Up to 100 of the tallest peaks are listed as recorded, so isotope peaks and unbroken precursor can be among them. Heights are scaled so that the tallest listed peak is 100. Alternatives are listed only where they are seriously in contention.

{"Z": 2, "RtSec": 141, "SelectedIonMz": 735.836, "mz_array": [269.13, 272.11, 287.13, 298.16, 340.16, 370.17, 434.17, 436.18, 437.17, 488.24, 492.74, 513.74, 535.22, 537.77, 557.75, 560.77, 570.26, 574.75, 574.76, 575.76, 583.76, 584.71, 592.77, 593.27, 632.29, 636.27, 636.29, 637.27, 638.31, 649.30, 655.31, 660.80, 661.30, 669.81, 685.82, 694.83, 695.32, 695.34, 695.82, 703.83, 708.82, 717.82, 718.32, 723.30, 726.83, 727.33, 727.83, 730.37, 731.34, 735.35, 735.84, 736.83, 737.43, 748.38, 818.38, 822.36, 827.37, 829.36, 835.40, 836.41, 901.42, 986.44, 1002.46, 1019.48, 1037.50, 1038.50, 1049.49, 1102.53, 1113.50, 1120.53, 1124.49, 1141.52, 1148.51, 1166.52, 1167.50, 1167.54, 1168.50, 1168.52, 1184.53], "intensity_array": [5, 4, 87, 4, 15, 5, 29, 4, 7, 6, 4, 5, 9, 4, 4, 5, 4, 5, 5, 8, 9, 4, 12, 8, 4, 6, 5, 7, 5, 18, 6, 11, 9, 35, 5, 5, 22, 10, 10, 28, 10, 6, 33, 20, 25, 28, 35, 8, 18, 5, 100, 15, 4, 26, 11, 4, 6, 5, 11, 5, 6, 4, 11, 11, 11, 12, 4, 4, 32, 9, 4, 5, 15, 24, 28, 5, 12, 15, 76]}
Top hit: QASAPGHVSTTM(ox)PGN, near certain, 98%
PTMs: oxidation on M12; Monoisotopic mass: 1469.6569 Da; Matched intensity: 74%; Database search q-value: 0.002; Precursor neutral mass: 1469.657 Da; Peptide ends: one end was not made by the enzyme; Order not fixed by the main ion series: Q1-A2, P5-H7, P13-G14
Marked peaks:
269.13 → b3-H2O
287.13 → b3
340.16 → b4-H2O
370.17 → y4-CH4SO
434.17 → y4
437.17 → int(STTM(ox))
535.22 → y5
583.76 → b12-H2O²⁺
592.77 → b12²⁺
632.29 → b13-H2O²⁺
636.27 → y6
636.29 → y13²⁺
649.30 → b7
660.80 → b14-H2O²⁺
661.30 → b14-H2O²⁺ 13C
669.81 → b14²⁺
703.83 → precursor-CH4SO²⁺
723.30 → y7
726.83 → precursor-H2O²⁺
727.33 → precursor-NH3²⁺
727.83 → precursor-NH3²⁺ 13C
730.37 → b8-H2O
731.34 → b8-NH3
735.84 → precursor²⁺
748.38 → b8
818.38 → b9-NH3
822.36 → y8
835.40 → b9
836.41 → b9 13C
1019.48 → b11-H2O
1037.50 → b11
1038.50 → b11 13C
1113.50 → y11
1120.53 → y12-CH4SO
1166.52 → b12-H2O
1167.50 → b12-NH3
1168.50 → b12-NH3 13C
1168.52 → b12-NH3 13C
1184.53 → b12

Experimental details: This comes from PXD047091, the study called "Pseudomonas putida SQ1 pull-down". Species sampled: Pseudomonas putida. Lysates labelled with 10 µM ABP3 or DMSO (37 °C, 2 h), reduced/alkylated, precipitated, streptavidin pull-down, on-bead trypsin digest; EvoSep One 100SPD, 8 cm column, DDA on Bruker timsTOF HT. Sample details: strain: SQ1; material: cell lysate; medium: sulfoquinovose; extract: streptavidin pull-down, on-bead digest. Proteins were proteolysed with trypsin. The experiment used Bruker Daltonics timsTOF series as its mass spectrometer.